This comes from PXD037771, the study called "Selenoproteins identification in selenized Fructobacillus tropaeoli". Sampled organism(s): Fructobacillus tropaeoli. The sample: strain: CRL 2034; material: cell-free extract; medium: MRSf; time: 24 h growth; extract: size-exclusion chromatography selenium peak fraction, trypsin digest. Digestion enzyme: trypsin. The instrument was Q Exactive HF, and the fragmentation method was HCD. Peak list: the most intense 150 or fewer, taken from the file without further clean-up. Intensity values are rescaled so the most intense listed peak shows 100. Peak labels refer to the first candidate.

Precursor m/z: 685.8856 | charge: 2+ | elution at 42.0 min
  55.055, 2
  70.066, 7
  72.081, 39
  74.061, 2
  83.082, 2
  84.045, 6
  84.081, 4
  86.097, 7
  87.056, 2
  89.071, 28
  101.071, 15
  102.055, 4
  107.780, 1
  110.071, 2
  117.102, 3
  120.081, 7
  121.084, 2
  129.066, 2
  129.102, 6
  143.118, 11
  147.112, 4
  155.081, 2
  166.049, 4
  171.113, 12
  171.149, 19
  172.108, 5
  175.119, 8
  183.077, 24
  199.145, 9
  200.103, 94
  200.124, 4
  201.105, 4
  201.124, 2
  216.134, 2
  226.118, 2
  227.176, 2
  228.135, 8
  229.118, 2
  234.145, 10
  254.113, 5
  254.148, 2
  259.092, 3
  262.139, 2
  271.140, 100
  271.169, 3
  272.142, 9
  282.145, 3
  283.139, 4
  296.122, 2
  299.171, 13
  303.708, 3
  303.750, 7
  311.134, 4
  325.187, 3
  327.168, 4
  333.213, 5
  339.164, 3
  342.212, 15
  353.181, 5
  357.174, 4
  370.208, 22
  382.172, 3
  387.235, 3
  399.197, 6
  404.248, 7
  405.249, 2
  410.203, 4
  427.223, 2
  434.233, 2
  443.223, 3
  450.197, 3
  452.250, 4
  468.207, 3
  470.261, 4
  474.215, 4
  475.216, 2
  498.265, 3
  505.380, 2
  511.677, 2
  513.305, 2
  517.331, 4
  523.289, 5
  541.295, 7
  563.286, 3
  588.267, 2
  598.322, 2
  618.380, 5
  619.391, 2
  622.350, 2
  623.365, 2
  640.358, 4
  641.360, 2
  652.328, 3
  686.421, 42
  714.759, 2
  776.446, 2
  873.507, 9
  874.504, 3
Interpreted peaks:
147.112: y1+
234.145: y2+
333.213: y3+
404.248: y4+
517.331: y5+
618.380: y6+
776.446: y8+
873.507: y9+
200.103: b2+
271.140: b3+
370.208: b4+
498.265: b5+
129.102: y1-H2O+
216.134: y2-H2O+
183.077: b2-NH3+
254.113: b3-NH3+
353.181: b4-NH3+
172.108: a2+
342.212: a4+
143.118: AV-CO internal
171.113: AV internal
226.118: QP internal
228.135: VQ internal
299.171: QAV internal
325.187: VQP internal
357.174: PSAT internal
470.261: PSATL internal
541.295: PSATLA internal
70.066: Imm-P
72.081: Imm-V
74.061: Imm-T
84.045: Imm-Q-NH3
84.081: Imm-K-NH3
86.097: Imm-L/I
101.071: Imm-Q
201.105: b2+ isotope
272.142: b3+ isotope
405.249: y4+ isotope
874.504: y9+ isotope
Proposed peptides:
- AQAVQPSATLAVSK | 0.99
Modified residues: none
Precursor error: +0.1 ppm
Intensity explained: 65%